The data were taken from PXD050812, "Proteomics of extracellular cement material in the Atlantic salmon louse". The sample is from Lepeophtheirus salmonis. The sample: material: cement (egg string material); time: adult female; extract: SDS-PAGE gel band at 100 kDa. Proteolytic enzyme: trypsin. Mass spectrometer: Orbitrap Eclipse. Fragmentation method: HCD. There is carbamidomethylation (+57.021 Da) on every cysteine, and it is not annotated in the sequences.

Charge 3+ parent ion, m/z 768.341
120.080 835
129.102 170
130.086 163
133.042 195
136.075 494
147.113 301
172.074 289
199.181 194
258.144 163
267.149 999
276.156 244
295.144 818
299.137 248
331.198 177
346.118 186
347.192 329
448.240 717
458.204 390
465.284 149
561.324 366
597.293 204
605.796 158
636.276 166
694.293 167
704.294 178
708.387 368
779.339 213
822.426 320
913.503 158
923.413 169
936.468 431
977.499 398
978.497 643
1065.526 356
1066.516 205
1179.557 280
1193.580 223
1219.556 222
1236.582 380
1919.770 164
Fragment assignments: {"120.080": "immonium F", "129.102": "y1-H2O", "130.086": "y1-NH3", "133.042": "immonium C(cam)", "136.075": "immonium Y", "147.113": "y1", "258.144": "y2-H2O", "267.149": "a2", "276.156": "y2", "295.144": "b2", "346.118": "GCQ internal", "347.192": "y3", "448.240": "y4", "458.204": "b3", "561.324": "y5", "704.294": "b5-H2O", "708.387": "y6", "779.339": "b6", "822.426": "y7", "923.413": "y16 2+", "936.468": "y8", "1065.526": "y9", "1179.557": "y10", "1219.556": "y11-NH3", "1236.582": "y11"}
Leading candidate: FFYYTGCQGNENNFLTAEK, 99%
Modifications: only the fixed ones
Calculated mass: 2302.0001 Da
Share of listed intensity explained: 72%
Bond coverage: 14 of 18
Observed mass: 2302.001 Da